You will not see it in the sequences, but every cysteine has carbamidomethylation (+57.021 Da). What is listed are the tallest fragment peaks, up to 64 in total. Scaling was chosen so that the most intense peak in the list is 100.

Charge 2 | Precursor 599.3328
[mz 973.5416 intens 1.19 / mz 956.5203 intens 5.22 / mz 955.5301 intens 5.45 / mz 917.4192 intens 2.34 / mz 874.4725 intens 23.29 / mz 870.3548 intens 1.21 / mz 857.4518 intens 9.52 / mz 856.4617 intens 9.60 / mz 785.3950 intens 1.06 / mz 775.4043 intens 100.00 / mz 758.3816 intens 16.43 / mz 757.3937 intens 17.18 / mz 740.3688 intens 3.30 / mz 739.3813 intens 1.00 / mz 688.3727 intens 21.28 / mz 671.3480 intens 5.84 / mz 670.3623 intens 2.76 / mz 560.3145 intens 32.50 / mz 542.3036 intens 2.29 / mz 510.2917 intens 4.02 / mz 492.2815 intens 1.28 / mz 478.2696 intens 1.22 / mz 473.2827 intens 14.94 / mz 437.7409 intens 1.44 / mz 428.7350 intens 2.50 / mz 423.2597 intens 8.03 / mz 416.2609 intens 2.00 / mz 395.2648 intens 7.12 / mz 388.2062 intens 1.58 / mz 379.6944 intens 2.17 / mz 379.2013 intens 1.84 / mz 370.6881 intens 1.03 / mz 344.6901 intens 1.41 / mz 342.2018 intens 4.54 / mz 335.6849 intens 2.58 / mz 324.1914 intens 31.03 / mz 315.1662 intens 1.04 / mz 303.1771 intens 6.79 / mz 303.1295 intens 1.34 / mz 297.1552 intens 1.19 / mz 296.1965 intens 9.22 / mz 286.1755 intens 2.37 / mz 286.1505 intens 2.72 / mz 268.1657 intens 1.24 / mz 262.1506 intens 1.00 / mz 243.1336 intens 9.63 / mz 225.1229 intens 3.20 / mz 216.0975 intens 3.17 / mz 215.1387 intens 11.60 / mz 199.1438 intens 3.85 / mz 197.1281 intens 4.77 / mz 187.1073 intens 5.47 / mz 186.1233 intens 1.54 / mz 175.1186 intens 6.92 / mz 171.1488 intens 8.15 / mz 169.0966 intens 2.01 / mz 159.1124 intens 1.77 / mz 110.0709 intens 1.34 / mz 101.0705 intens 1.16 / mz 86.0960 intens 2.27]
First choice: (-18.01)-EIVVSQSGIQR (confidence 45%); another sequence or form (confidence 55%)
Peak annotations: 175.1186 y1 | 303.1771 y2 | 416.2609 y3 | 473.2827 y4 | 560.3145 y5 | 688.3727 y6 | 344.6901 y6++ | 775.4043 y7 | 388.2062 y7++ | 874.4725 y8 | 437.7409 y8++ | 973.5416 y9 | 225.1229 b2 | 324.1914 b3 | 423.2597 b4 | 510.2917 b5 | 286.1505 y2-NH3 | 542.3036 y5-H2O | 670.3623 y6-H2O | 671.3480 y6-NH3 | 335.6849 y6-H2O++ | 757.3937 y7-H2O | 758.3816 y7-NH3 | 379.2013 y7-H2O++ | 379.6944 y7-NH3++ | 856.4617 y8-H2O | 857.4518 y8-NH3 | 428.7350 y8-H2O++ | 955.5301 y9-H2O | 956.5203 y9-NH3 | 478.2696 y9-H2O++ | 492.2815 b5-H2O | 197.1281 a2 | 296.1965 a3 | 395.2648 a4 | 159.1124 internal VS-CO | 169.0966 internal VS-H2O | 171.1488 internal VV-CO | 187.1073 internal VS | 199.1438 internal VV | 216.0975 internal SQ | 268.1657 internal VVS-H2O | 286.1755 internal VVS | 297.1552 internal VSQ-H2O | 303.1295 internal SQS | 315.1662 internal VSQ | 86.0960 immonium L/I | 101.0705 immonium Q

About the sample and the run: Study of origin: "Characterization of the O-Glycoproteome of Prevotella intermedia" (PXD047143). Sample organism: Prevotella intermedia ATCC 25611 = DSM 20706. The sample: strain: ATCC 25611. The proteins were cleaved with trypsin. The measurements were made on Orbitrap Fusion Lumos.